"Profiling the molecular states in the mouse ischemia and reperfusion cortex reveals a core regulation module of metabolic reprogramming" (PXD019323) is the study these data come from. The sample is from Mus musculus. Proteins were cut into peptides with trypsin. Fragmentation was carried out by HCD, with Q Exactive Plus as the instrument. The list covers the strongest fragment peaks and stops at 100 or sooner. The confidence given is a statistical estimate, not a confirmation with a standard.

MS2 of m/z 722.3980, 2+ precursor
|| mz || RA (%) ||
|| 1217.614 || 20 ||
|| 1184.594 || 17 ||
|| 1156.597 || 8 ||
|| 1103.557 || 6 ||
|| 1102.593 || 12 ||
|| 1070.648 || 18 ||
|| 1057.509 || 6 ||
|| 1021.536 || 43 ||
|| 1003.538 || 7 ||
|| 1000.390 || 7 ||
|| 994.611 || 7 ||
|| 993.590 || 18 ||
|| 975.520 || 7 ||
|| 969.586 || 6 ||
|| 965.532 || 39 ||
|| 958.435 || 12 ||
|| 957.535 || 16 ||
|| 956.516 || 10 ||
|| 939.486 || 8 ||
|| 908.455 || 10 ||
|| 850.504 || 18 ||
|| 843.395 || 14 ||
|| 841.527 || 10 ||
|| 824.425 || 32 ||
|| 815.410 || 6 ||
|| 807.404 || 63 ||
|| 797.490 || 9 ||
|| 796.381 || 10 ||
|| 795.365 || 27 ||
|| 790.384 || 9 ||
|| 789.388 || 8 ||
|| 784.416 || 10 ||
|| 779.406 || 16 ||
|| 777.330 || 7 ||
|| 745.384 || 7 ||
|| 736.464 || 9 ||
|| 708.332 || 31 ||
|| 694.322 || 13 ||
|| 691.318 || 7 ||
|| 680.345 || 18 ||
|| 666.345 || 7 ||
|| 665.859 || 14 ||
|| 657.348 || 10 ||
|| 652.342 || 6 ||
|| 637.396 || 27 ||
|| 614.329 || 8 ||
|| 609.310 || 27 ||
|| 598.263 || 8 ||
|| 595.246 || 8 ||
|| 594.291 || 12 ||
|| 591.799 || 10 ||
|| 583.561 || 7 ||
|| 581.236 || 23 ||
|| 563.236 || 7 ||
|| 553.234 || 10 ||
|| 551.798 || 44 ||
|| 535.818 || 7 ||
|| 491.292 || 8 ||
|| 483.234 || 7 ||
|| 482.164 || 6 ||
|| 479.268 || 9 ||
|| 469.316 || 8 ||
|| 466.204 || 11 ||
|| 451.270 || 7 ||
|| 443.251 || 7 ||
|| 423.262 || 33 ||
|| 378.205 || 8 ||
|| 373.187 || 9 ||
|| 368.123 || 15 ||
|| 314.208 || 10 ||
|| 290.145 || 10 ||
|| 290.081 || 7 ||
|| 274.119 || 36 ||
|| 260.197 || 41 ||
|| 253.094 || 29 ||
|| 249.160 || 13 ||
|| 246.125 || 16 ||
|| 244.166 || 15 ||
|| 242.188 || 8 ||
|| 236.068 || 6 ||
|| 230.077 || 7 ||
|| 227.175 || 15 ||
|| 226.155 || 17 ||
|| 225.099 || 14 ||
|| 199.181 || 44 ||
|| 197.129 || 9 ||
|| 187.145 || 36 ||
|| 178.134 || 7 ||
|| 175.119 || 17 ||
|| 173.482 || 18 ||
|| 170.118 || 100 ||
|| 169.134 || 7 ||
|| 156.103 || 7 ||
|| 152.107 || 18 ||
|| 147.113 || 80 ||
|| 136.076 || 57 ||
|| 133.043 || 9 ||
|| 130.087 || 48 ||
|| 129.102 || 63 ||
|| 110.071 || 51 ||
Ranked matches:
- LLDHDNVK[hydroxyisobutyryl]YLK | 90%
Monoisotopic mass: 1442.7769 Da | Mass error: +3.1 ppm | Share of listed intensity explained: 56% | Cleavages seen: 10 of 10 | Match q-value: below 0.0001 | Source protein: Ganglioside-induced differentiation-associated protein 1 (Gdap1, O88741) | Position in protein: 196-206 | Taxon: Mus musculus
Fragment annotation: 147.11 is y(1); 129.10 is y(1)-H2O; 807.40 is b(7); 136.08 is immonium Y; 110.07 is immonium H; 130.09 is y(1)-NH3; 199.18 is a(2); 551.80 is y(8)^2; 1021.54 is b(8); 260.20 is y(2); 965.53 is y(7); 423.26 is y(3); 708.33 is b(6); 253.09 is internal DH; 637.40 is y(4); 609.31 is y(9)^2; 1217.61 is y(9); 850.50 is y(6); 1184.59 is b(9); 779.41 is a(7); 368.12 is internal DHD; 227.18 is b(2); 225.10 is internal DH-CO; 665.86 is y(10)^2; 594.29 is b(5); 1102.59 is y(8); 466.20 is internal HDNV; 657.35 is y(10)-NH3^2; 314.21 is a(3); 479.27 is b(4); 736.46 is y(5); 790.38 is b(7)-NH3; 789.39 is b(7)-H2O; 242.19 is y(2)-H2O; 378.21 is internal K[hydroxyisobutyryl]Y; 491.29 is internal K[hydroxyisobutyryl]YL; 1156.60 is a(9); 451.27 is a(4); 230.08 is internal DN; 482.16 is internal DHDN